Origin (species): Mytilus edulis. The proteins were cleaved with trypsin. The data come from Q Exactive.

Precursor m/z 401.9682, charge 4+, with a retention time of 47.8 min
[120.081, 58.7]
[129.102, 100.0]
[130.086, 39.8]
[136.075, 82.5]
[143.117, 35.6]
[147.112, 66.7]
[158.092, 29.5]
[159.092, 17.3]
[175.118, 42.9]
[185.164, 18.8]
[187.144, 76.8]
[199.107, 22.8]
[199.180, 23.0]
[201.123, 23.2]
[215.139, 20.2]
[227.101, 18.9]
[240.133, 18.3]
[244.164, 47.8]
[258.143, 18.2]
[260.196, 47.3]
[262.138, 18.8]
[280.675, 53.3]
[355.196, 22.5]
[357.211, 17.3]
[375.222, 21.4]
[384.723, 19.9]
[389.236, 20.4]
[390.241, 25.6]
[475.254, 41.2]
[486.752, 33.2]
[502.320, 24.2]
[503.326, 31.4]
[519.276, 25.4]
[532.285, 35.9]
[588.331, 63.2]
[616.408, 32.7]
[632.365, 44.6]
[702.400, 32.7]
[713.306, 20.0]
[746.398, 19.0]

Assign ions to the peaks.
147.11  y1 +K
260.20  y2 +L
375.22  y3 +D
746.40  y6 +KQD
486.75  y8 2+ +PE
357.21  b3 +LKD
129.10  y1-H2O
130.09  y1-NH3
355.20  internal PEK
713.31  internal PEKQDD
136.08  imm Y

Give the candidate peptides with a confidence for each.
LKDLYPEKQDDLK - 0.99